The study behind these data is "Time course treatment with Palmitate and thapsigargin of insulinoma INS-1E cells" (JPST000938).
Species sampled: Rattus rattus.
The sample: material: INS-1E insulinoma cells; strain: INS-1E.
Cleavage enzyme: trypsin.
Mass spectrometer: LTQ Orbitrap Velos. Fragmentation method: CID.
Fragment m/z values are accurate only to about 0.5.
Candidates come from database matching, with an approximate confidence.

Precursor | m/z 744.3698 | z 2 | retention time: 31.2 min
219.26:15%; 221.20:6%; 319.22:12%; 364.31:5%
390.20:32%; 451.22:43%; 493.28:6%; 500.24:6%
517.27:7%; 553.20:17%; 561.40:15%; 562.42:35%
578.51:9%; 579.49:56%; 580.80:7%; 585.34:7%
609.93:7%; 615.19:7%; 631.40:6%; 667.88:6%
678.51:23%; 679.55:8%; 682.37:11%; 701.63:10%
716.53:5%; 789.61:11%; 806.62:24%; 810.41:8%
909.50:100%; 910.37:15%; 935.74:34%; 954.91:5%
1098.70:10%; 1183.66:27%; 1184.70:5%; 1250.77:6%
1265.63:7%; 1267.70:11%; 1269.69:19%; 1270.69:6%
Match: (ac)-M(ox)EAYEQVQK(itraq8)
Match confidence: 99%
Chemical formula: C57[13C]7H102N15[15N]O22S; Precursor mass error: -2.0 ppm; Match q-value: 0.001; Order taken from the database: M1-E2
Identified fragments:
219.26:15% (?); 221.20:6% (?); 319.22:12% (b2); 364.31:5% (?)
390.20:32% (b3); 451.22:43% (y1); 493.28:6% (?); 500.24:6% (?)
517.27:7% (?); 553.20:17% (b4); 561.40:15% (y2-H2O); 562.42:35% (y2-NH3)
578.51:9% (?); 579.49:56% (y2); 580.80:7% (?); 585.34:7% (y7²⁺)
609.93:7% (?); 615.19:7% (?); 631.40:6% (?); 667.88:6% (?)
678.51:23% (y3); 679.55:8% (y3+i); 682.37:11% (b5); 701.63:10% (?)
716.53:5% (?); 789.61:11% (y4-NH3); 806.62:24% (y4); 810.41:8% (b6)
909.50:100% (b7); 910.37:15% (b7+i); 935.74:34% (y5); 954.91:5% (?)
1098.70:10% (y6); 1183.66:27% (?); 1184.70:5% (?); 1250.77:6% (?)
1265.63:7% (?); 1267.70:11% (?); 1269.69:19% (?); 1270.69:6% (?)